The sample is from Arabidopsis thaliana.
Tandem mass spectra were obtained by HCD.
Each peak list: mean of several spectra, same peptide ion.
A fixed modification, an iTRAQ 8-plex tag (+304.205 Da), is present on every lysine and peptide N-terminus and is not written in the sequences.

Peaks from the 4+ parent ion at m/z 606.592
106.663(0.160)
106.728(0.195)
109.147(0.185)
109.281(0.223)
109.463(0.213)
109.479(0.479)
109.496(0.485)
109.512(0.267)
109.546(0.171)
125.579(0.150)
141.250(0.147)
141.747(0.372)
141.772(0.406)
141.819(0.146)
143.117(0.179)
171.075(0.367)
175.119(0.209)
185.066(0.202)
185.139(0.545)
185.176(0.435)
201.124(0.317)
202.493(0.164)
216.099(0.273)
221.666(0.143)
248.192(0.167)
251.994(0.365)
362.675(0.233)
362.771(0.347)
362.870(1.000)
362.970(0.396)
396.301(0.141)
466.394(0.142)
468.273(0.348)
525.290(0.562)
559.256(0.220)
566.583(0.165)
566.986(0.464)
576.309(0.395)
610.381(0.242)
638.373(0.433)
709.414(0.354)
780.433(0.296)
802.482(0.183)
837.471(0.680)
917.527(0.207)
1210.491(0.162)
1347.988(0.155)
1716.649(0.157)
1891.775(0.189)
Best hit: YGLAAGILSQDIDLINTVSR (very strong)
Modified residues: only the fixed ones; Molecular formula: C100[13C]7H179N28[15N]O34; Source protein: Aldehyde dehydrogenase family 2 member C4 (ALDH2C4, Q56YU0); Stretches of unproven order: I7-I12, N16-S19
Explained peaks:
* 175.12 = y1 +R
* 576.31 = y5
* 802.48 = y7 +LI
* 917.53 = y8 +D
* 468.27 = b1 +Y
* 525.29 = b2 +G
* 638.37 = b3 +L
* 709.41 = b4 +A
* 780.43 = b5 +A
* 837.47 = b6 +G
* 610.38 = a3